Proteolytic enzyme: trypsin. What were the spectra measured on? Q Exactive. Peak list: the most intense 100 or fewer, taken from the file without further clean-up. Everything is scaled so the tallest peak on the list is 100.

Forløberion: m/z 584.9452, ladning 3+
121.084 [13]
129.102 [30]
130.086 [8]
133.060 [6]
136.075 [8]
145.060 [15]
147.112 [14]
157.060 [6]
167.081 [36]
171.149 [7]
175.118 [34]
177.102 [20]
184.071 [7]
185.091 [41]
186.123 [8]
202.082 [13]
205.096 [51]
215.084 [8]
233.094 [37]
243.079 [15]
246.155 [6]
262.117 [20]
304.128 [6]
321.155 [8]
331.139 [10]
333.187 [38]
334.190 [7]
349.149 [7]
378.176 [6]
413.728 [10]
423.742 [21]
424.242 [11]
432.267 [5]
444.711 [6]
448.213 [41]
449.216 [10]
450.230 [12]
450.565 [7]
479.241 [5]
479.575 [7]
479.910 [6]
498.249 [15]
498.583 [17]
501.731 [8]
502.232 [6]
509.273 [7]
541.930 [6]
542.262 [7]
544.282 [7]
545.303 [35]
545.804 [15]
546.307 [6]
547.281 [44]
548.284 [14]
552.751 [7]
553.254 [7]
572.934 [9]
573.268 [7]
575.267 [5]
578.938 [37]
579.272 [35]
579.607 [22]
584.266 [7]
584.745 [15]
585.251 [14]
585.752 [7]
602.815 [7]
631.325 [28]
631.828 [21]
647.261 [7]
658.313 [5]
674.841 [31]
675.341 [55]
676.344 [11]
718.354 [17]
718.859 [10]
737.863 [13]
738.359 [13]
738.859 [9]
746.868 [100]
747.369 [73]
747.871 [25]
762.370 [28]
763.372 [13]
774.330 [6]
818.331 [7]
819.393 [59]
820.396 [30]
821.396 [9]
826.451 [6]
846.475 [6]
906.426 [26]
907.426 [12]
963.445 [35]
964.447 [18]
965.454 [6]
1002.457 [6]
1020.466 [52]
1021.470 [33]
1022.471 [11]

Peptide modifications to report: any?
No, none to report.

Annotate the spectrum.
175.118: y1 +R | 432.267: y3 +TR | 846.475: y7 | 423.742: y7^2 | 545.303: y9^2 +KD | 602.815: y10^2 +D | 631.325: y11^2 +G | 674.841: y12^2 +S | 718.354: y13^2 +S | 479.241: y13^3 | 746.868: y14^2 +G | 498.249: y14^3 | 541.930: y15^3 +M | 544.282: y4-NH3 | 737.863: y14-H2O^2 | 243.079: b2-H2O | 233.094: a2 | 578.938: p-H2O^3 | 424.242: y7^2 13C | 479.575: y13^3 13C | 479.910: y13^3 13C2 | 498.583: y14^3 13C | 542.262: y15^3 13C | 545.804: y9^2 13C | 546.307: y9^2 13C2 | 579.272: p-H2O^3 13C | 579.607: p-H2O^3 13C2 | 631.828: y11^2 13C | 718.859: y13^2 13C | 738.359: y14-H2O^2 13C | 738.859: y14-H2O^2 13C2 | 747.369: y14^2 13C | 747.871: y14^2 13C2

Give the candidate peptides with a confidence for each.
EMGSSGDKDTALETRR - 0.99
Probable second peptide in the scan: FGGSGSQVDSAR, charge 2, m/z 584.27; its peaks: 205.096: b2 | 246.155: y2 | 262.117: b3 | 333.187: y3 | 349.149: b4 | 448.213: y4 | 547.281: y5 | 675.341: y6 | 762.370: y7 | 819.393: y8 | 906.426: y9 | 963.445: y10 | 1020.466: y11